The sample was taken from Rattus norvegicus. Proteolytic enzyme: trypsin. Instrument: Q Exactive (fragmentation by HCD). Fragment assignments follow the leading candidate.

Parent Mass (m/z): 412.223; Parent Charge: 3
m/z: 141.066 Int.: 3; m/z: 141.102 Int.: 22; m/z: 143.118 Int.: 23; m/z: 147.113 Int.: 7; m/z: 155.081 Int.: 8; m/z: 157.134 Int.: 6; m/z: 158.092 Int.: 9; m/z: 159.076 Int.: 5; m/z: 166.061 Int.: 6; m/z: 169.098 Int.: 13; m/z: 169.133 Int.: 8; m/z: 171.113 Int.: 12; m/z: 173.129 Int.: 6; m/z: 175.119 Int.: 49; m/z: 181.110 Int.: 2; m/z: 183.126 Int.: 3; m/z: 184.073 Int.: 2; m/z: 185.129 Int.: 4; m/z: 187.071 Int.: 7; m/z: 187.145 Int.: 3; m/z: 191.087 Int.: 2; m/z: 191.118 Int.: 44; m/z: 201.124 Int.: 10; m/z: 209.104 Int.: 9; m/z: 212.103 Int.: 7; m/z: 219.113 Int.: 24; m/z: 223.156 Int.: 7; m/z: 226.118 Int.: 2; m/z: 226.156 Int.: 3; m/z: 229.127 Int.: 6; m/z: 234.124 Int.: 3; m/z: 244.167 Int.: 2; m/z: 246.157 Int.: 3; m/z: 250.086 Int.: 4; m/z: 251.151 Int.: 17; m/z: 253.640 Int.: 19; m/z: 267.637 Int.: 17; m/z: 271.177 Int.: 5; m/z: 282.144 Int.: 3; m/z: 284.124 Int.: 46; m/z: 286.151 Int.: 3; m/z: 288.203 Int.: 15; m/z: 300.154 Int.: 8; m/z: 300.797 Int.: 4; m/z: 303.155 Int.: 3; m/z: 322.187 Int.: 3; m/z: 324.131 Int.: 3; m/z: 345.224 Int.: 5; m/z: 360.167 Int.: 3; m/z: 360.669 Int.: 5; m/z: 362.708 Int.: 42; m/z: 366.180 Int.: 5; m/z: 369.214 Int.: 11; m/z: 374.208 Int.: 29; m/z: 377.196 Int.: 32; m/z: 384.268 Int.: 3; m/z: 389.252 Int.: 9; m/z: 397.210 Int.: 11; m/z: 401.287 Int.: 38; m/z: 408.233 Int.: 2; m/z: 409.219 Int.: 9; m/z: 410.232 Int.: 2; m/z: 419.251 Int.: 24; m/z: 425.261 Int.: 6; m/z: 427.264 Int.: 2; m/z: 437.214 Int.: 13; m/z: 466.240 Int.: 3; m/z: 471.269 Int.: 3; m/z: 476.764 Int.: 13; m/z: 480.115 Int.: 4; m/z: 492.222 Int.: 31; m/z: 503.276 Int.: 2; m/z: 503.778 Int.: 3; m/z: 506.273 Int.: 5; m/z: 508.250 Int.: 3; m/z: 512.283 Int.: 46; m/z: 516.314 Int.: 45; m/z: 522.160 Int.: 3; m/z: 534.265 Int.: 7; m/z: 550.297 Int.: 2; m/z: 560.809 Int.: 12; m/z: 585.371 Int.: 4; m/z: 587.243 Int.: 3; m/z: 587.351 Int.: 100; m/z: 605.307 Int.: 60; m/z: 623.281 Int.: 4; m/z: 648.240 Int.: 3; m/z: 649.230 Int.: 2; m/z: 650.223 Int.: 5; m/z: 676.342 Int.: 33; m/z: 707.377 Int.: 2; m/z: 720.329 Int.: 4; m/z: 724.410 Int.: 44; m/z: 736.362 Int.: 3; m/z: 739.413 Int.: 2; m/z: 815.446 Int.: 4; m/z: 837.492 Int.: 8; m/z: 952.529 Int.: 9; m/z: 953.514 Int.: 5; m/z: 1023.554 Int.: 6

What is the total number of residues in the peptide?
Residues: 12.

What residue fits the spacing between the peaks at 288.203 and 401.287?
Difference 113.084, in line with leucine or isoleucine (L/I) (residue mass 113.084).

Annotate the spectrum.
175.119 is y1 +R; 288.203 is y2 +L; 401.287 is y3 +L; 516.314 is y4 +D; 587.351 is y5 +A; 724.410 is y6 +H; 362.708 is y6²⁺; 837.492 is y7 +L; 419.251 is y7²⁺; 952.529 is y8 +D; 476.764 is y8²⁺; 1023.554 is y9 +A; 512.283 is y9²⁺; 560.809 is y10²⁺ +P; 374.208 is y10³⁺; 212.103 is b3 +GGP; 158.092 is y1-NH3; 271.177 is y2-NH3; 707.377 is y6-NH3; 503.276 is y9-H2O²⁺; 226.118 is GPA internal; 284.124 is PAD internal; 300.154 is ADL internal; 322.187 is LHA internal; 324.131 is HAD internal; 366.180 is DLH internal; 397.210 is PADL internal; 437.214 is ADLH internal; 534.265 is PADLH internal; 605.307 is PADLHA internal

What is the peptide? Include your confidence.
* GGPADLHADLLR - near certain, 99%